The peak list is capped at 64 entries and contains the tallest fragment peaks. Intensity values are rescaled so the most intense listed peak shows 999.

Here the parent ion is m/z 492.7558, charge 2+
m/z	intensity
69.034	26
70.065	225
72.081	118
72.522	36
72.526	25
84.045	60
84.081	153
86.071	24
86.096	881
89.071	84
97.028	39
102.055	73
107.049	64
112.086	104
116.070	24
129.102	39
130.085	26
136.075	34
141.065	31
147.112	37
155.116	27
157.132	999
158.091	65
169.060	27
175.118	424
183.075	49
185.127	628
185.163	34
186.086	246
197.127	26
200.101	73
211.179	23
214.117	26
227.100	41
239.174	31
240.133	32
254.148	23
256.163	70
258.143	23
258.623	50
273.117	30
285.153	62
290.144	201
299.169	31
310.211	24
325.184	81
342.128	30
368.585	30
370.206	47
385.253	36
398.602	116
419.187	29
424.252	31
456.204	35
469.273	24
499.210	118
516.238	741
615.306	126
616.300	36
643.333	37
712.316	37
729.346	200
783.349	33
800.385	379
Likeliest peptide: ALANVPEDR, probability 0.99
Formula: C41H69N13O15; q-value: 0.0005; Source protein: Uncharacterized protein (NITMOv2_0744, A0A0K2G8B8); Species: Nitrospira moscoviensis; Observed mass: 983.497 Da
Labelled peaks: 70.065: immonium P | 72.081: immonium V | 84.045: immonium E-H2O | 86.096: immonium L/I | 102.055: immonium E | 112.086: immonium R-NH3 | 157.132: a_2 | 158.091: y_1-NH3 | 175.118: y_1 | 185.127: b_2 | 186.086: internal AN | 197.127: internal VP | 214.117: internal NV | 227.100: internal PE | 256.163: b_3 | 258.623: y_4 2+ | 273.117: y_2-NH3 | 285.153: internal ANV | 290.144: y_2 | 299.169: internal LAN | 342.128: internal PED | 370.206: b_4 | 419.187: y_3 | 469.273: b_5 | 499.210: y_4-NH3 | 516.238: y_4 | 615.306: y_5 | 712.316: y_6-NH3 | 729.346: y_6 | 800.385: y_7

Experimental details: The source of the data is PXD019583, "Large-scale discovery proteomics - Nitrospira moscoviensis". Species: Nitrospira moscoviensis. The sample: run type: fraction series; strain: M-1; genome: NZ_CP011801.1; material: cells; medium: NOB mineral salts medium with nitrite; setting: membrane bioreactor, steady state; extract: soluble protein fraction, high pH reversed-phase fractionated; fraction: high pH fraction 1. Digest: trypsin. The mass spectrometer was Q Exactive.